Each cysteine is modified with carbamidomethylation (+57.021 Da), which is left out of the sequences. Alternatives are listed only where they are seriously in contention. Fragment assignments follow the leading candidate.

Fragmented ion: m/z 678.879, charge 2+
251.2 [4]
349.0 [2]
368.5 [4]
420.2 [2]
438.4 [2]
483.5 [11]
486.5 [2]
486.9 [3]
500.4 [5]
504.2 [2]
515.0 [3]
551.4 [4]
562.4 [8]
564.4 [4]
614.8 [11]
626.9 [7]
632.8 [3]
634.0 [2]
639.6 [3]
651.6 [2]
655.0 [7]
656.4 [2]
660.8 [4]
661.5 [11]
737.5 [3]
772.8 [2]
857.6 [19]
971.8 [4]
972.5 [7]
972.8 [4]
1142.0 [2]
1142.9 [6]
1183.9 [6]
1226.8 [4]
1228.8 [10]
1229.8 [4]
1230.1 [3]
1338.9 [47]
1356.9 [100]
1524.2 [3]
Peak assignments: y(4) (562.4), y(5) (661.5), y(7) (857.6), y(8)++ (486.5), y(11) (1228.8), y(11)++ (614.8), b(5) (500.4), b(4)-H2O (368.5), b(5)-NH3 (483.5), y(11) isotope (1229.8)
Candidate: KSGINPVVCINR
Estimated probability: 0.99
Could also be: none found
Mods: only the fixed ones; Chemical formula: C57H101N19O17S; Calculated monoisotopic mass: 1355.7344 Da; Explained intensity: 25%; Cleavages seen: 5 of 11; Source protein: Formate--tetrahydrofolate ligase (fhs, A0A975GHH4); Location: 399-410; Measured neutral mass: 1355.743 Da

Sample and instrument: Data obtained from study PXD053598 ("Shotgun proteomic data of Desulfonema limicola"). Source organism: Desulfonema limicola str. Jadebusen. The sample: strain: Jadebusen; material: cells; extract: whole-cell urea/thiourea lysate, tryptic in-solution digest (shotgun). Proteolysis was carried out with trypsin. Data acquired on Bruker Daltonics amaZon series. Fragment masses are of low resolution, good to about 0.5 m/z.